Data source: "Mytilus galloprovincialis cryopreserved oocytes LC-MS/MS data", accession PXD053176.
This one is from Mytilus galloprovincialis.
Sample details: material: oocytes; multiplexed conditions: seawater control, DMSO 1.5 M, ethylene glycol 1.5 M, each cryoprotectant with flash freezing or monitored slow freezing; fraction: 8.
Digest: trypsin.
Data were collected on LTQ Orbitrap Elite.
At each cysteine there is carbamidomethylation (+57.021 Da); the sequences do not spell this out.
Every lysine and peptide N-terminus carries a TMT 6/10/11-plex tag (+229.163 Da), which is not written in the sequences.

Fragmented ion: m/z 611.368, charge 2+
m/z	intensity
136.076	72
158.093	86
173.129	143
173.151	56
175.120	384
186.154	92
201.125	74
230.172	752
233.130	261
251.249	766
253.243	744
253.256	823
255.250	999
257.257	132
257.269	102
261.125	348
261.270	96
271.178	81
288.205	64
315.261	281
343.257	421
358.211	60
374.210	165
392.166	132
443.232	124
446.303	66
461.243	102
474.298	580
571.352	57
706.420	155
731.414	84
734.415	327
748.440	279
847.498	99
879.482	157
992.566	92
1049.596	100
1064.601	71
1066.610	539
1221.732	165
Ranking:
- LMPYLSIR (confident, 99%)
Modified residues: only the fixed ones
Bond coverage: 7 of 7
Observed mass: 1220.721 Da
Residues whose order the peaks leave open: none
Fragment annotation: 136.076 immonium Y | 158.093 y1-NH3 | 175.120 y1 | 230.172 intact tag | 271.178 y2-NH3 | 288.205 y2 | 315.261 a1 | 343.257 b1 | 358.211 y3-NH3 | 374.210 internal-PYL | 392.166 internal-MPY | 446.303 a2 | 461.243 internal-PYLS | 474.298 b2 | 571.352 b3 | 706.420 a4 | 731.414 y6-NH3 | 734.415 b4 | 748.440 y6 | 847.498 b5 | 879.482 y7 | 1221.732 prec